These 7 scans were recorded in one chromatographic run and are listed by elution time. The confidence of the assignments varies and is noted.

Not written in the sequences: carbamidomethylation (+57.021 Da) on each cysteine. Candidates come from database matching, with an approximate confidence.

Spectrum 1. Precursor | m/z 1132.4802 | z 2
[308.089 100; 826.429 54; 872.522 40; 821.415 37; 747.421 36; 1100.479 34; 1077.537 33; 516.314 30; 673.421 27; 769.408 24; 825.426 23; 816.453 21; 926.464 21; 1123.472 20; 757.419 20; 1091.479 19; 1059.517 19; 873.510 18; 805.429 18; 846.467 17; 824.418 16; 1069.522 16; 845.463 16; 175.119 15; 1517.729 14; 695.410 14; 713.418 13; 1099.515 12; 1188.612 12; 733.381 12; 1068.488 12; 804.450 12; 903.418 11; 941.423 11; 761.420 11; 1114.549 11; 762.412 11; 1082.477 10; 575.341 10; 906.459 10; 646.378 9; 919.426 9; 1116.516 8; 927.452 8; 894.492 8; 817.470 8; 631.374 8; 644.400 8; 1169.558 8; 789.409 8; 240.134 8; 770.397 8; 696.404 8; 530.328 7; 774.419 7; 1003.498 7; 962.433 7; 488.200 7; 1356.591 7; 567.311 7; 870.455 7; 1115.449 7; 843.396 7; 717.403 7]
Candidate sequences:
- EHM[+15.9949]DLEHDAEDHKQQEEK [60%]
- GRSGGGYGSGCGGGGGSYGGSGRSGR [15%]
- other [25%]
The evidence is split between these peptides.
Ions assigned for the first candidate: 1100.48 p-CH4SO 2+, 926.46 y7, 1123.47 p-H2O 2+, 789.41 y6, 1356.59 y11

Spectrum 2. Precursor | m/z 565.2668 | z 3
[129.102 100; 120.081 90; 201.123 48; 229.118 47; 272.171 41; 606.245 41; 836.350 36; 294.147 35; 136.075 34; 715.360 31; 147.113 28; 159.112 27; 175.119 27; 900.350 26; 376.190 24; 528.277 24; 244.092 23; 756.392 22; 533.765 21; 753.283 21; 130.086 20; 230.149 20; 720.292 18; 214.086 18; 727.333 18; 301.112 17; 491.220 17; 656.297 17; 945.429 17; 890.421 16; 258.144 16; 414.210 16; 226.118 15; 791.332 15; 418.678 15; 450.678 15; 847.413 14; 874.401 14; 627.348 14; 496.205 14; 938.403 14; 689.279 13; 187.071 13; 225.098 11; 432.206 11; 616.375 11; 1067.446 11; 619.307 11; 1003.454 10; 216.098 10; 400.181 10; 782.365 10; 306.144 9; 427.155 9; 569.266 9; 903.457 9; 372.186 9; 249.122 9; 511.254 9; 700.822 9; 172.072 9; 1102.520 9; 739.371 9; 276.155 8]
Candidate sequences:
- KNEGVVEFASHSDM[+15.9949]K [99%]
Modified residues: oxidation on M14; Monoisotopic mass: 1692.7777 Da; Species: Danio rerio
Ions assigned: 129.10 y1-H2O, 120.08 F immonium, 294.15 y2, 147.11 y1, 528.28 b5, 756.39 b7, 130.09 y1-NH3, 230.15 y2-CH4SO, 720.29 y6, 727.33 y7-CH4SO, 301.11 internal NEG, 656.30 y6-CH4SO, 226.12 b2-NH3, 791.33 y7, 874.40 y8-CH4SO, 627.35 b6, 496.21 y4, 938.40 y8, 432.21 y4-CH4SO, 1067.45 y9, 400.18 internal NEGV, 306.14 internal FAS, 427.16 internal SHSD, 569.27 y5-CH4SO, 903.46 b8, 372.19 b3, 511.25 b5-NH3, 700.82 b13 2+, 1102.52 y10-CH4SO, 739.37 b7-NH3

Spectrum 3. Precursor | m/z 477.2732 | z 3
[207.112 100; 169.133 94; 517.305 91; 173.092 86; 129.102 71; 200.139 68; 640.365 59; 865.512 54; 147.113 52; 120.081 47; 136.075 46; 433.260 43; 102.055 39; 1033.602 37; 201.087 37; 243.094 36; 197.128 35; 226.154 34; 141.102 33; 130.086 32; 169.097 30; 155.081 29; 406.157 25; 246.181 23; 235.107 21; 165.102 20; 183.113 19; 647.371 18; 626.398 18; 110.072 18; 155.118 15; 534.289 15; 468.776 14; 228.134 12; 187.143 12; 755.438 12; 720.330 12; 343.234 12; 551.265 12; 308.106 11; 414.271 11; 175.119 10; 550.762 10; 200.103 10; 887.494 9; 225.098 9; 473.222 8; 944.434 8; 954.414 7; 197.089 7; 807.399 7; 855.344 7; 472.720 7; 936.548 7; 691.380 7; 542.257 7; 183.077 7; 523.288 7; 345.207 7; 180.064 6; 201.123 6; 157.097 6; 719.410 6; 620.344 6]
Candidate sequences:
- AEPVPAPKPEAPVK [99%]
Modified residues: none; Monoisotopic mass: 1428.7977 Da; Species: Danio rerio
Ions assigned: 517.31 y10 2+, 173.09 a2, 129.10 y1-H2O, 640.37 y6, 865.51 y8, 147.11 y1, 433.26 y8 2+, 102.06 E immonium, 1033.60 y10, 201.09 b2, 130.09 y1-NH3, 246.18 y2, 468.78 y9 2+, 343.23 y3, 414.27 y4, 887.49 b9, 936.55 y9, 183.08 b2-H2O, 523.29 internal PKPEA

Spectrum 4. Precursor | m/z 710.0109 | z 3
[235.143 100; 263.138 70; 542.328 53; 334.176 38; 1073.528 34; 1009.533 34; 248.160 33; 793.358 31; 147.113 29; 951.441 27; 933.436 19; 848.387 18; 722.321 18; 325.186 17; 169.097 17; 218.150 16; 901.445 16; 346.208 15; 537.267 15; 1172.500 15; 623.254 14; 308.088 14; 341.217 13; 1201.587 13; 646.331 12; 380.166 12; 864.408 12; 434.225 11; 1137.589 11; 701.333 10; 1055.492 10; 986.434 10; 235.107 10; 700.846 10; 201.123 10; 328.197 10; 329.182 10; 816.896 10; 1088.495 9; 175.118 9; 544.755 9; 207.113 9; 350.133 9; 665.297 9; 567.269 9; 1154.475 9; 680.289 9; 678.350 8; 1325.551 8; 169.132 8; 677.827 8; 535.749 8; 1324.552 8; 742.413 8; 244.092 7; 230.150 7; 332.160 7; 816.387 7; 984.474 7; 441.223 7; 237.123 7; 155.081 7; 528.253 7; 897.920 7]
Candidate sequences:
- VYAVNEGGHGAPGM[+15.9949]TEPVQAK [90%]
Modified residues: oxidation on M14; Monoisotopic mass: 2127.0055 Da; Species: Danio rerio
Ions assigned: 235.14 a2, 263.14 b2, 542.33 y5, 334.18 b3, 1073.53 y10, 1009.53 y10-CH4SO, 147.11 y1, 933.44 y19 2+, 848.39 y17 2+, 325.19 internal PVQ, 169.10 internal AP, 218.15 y2, 901.45 y8-H2O, 346.21 y3, 537.27 y10 2+, 1201.59 y12, 1137.59 y12-CH4SO, 1055.49 b11, 235.11 internal YA, 201.12 y2-NH3, 328.20 y3-H2O, 329.18 y3-NH3, 816.90 y17-CH4SO 2+ isotope, 207.11 internal YA-CO, 244.09 internal NE, 816.39 y17-CH4SO 2+, 155.08 internal PG, 528.25 b11 2+, 897.92 y18 2+

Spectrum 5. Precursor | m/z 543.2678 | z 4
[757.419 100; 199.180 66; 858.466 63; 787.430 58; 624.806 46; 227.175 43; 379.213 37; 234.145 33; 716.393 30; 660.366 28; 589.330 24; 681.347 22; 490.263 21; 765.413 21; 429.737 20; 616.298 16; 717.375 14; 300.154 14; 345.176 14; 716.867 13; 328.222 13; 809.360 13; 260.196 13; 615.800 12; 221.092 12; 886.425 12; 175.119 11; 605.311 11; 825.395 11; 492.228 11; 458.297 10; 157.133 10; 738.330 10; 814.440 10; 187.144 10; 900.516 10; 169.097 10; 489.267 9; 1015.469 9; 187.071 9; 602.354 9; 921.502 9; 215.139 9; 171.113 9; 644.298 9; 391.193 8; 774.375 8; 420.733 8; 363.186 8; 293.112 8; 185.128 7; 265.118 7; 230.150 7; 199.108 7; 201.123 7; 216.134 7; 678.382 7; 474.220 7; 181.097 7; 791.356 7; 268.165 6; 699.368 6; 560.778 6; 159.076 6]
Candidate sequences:
- TKYETDAIQRTEELEESK [99%]
Modified residues: none; Monoisotopic mass: 2169.0437 Da
Ions assigned: 624.81 y10 2+, 234.15 y2, 681.35 y11 2+, 616.30 y10-NH3 2+, 717.38 y12 2+ isotope, 300.15 internal DAI, 345.18 y3-H2O, 716.87 y12 2+, 809.36 b7, 615.80 y10-H2O 2+, 605.31 y5, 492.23 y4, 738.33 b6, 774.38 y13 2+, 363.19 y3, 230.15 b2, 216.13 y2-H2O, 474.22 y4-H2O, 791.36 b7-H2O, 560.78 y9 2+
Apparently also in the isolation window: LITPAVVSER, 2+, precursor 542.82. Ions: 175.12 y1, 227.18 b2, 328.22 b3, 391.19 y3, 490.26 y4, 589.33 y5, 660.37 y6, 757.42 y7, 858.47 y8

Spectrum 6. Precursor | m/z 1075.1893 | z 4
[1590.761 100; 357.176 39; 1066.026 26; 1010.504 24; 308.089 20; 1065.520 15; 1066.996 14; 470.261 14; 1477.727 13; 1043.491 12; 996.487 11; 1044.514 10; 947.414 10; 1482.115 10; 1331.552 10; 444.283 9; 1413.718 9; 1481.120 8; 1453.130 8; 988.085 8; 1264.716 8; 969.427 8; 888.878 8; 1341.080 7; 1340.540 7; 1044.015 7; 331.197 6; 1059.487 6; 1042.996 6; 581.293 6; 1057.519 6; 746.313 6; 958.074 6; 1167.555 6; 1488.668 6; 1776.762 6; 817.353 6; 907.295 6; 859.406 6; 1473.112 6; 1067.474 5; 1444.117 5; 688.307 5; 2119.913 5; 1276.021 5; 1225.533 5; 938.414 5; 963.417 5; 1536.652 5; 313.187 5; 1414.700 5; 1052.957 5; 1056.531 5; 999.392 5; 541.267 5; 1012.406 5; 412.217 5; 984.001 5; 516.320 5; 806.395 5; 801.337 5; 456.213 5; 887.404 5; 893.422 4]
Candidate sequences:
- DM[+15.9949]DGLDDEAGATDAPQTESEEQTVTQSESNNEAQM[+15.9949]AGEHK [90%]
Modified residues: oxidation on M2 and oxidation on M35; Monoisotopic mass: 4296.7303 Da; Species: Danio rerio
Ions assigned: 1331.55 y12, 1453.13 y26 2+, 888.88 y16 2+, 1488.67 y27 2+, 1776.76 y16, 817.35 y22 3+, 907.30 b8, 1444.12 y26-H2O 2+, 688.31 y6, 1225.53 y22 2+, 938.41 y17 2+, 1052.96 y19 2+, 541.27 y5, 887.40 y8

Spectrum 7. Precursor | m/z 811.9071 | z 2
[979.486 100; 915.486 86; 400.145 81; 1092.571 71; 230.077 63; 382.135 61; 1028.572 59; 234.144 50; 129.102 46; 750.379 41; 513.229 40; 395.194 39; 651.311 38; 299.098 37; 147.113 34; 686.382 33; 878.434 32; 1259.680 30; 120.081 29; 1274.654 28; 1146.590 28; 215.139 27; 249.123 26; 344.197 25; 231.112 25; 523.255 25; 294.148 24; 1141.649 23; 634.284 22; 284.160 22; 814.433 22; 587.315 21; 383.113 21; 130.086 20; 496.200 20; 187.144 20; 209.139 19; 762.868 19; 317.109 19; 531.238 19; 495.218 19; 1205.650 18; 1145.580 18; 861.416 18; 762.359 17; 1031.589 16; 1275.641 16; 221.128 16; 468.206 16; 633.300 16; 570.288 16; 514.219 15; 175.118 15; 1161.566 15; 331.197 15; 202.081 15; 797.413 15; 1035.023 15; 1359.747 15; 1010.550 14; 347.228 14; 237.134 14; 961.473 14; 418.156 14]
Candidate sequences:
- DNSTLLTQVQQTM[+15.9949]K [99%]
Modified residues: oxidation on M13; Monoisotopic mass: 1621.7981 Da; Species: Danio rerio
Ions assigned: 979.49 y8, 915.49 y8-CH4SO, 400.15 b4-H2O, 1092.57 y9, 230.08 b2, 1028.57 y9-CH4SO, 129.10 y1-H2O, 750.38 y6, 513.23 b5-H2O, 395.19 y3, 651.31 y5, 299.10 b3-H2O, 147.11 y1, 686.38 y6-CH4SO, 878.43 y7, 215.14 internal TL, 523.26 y4, 294.15 y2, 1141.65 y10-CH4SO, 634.28 y5-NH3, 587.32 y5-CH4SO, 130.09 y1-NH3, 187.14 internal TL-CO, 317.11 b3, 531.24 b5, 1205.65 y10, 861.42 y7-NH3, 633.30 y5-H2O, 331.20 y3-CH4SO, 202.08 a2, 961.47 y8-H2O, 418.16 b4

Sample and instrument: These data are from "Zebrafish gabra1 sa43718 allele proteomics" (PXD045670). The sample was prepared from Danio rerio. Proteomics of whole brain homogenates from zebrafish larvae carrying the gabra1 sa43718 nonsense allele compared with wildtype siblings. Pools of nine brains per genotype with two biological replicates were analysed to find proteins with abnormal expression after loss of gabra1 function. Experimental condition: material: whole brain homogenate. The digest was prepared with trypsin. The mass spectrometer used for acquisition was Q Exactive.